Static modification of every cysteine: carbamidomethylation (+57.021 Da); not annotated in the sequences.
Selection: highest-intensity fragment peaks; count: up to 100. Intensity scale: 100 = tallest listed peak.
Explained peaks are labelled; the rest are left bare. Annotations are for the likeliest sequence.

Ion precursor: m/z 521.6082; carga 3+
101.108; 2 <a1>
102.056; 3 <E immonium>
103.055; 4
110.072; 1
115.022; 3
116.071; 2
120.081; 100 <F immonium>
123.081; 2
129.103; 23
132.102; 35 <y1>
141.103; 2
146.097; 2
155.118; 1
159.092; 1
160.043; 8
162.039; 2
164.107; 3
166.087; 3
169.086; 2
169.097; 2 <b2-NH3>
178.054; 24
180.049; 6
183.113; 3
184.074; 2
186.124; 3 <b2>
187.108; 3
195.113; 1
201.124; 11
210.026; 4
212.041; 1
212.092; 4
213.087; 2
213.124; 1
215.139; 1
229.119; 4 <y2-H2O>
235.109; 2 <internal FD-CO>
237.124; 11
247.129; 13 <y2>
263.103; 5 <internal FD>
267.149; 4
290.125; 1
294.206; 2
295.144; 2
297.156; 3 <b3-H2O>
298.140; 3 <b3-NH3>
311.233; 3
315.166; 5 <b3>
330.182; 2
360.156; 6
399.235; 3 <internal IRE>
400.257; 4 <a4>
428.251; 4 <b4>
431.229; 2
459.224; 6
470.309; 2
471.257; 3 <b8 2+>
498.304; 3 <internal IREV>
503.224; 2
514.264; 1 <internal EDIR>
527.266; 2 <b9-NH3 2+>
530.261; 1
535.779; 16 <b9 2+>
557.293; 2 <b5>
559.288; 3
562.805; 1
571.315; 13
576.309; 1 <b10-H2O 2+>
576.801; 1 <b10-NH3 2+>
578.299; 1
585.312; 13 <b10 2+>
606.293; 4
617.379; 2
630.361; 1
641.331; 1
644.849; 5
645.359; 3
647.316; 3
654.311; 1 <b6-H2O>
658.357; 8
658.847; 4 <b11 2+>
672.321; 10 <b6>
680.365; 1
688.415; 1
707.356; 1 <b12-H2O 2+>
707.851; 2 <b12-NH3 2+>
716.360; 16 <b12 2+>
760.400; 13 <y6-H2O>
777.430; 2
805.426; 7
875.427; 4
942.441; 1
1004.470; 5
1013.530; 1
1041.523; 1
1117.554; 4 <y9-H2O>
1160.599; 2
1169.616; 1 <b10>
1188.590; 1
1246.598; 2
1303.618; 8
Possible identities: {"KGEIEDIREVFDL": 0.99}
Mods: none
Monoisotopic mass: 1561.7988 Da
Error: +2.5 ppm
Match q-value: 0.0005
Neutral mass: 1561.803 Da
Termini: one end was not made by the enzyme
Residues whose order the peaks leave open: K1-G2, I7-R8

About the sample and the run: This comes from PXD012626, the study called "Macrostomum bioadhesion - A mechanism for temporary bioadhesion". The sample derives from Macrostomum lignano. The sample: strain: DV1; material: tail tissue; extract: deglycosylated. Cleaved with Lys-N. Acquisition details: instrument Q Exactive, fragmentation HCD.